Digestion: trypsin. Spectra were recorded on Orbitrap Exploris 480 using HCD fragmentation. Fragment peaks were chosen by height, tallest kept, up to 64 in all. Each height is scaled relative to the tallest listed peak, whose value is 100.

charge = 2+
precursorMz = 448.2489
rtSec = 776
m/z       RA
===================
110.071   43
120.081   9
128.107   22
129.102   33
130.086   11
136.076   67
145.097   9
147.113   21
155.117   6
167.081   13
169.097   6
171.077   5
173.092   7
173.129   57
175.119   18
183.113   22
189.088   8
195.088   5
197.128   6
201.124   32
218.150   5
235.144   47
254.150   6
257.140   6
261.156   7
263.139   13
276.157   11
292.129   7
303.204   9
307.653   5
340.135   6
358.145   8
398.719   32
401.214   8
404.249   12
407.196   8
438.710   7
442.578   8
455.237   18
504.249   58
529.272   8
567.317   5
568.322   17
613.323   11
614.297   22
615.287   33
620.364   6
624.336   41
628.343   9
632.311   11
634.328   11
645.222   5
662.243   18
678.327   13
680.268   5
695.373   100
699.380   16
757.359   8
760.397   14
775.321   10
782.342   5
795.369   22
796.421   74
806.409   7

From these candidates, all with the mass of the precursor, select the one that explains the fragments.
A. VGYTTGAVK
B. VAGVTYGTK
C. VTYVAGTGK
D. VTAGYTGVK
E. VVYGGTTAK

Choice D (VTAGYTGVK). Count of matched b and y ions: 3 for A, 3 for B, 5 for C, 9 for D and 4 for E.

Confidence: 99%
Assignments:
m/z 147.113: y1
m/z 303.204: y3
m/z 404.249: y4
m/z 567.317: y5
m/z 624.336: y6
m/z 695.373: y7
m/z 796.421: y8
m/z 398.719: y8²⁺
m/z 201.124: b2
m/z 129.102: y1-H2O
m/z 130.086: y1-NH3
m/z 183.113: b2-H2O
m/z 254.150: b3-H2O
m/z 632.311: b7-H2O
m/z 173.129: a2
m/z 145.097: internal TA-CO
m/z 173.092: internal TA
m/z 292.129: internal AGY
m/z 136.076: Y immonium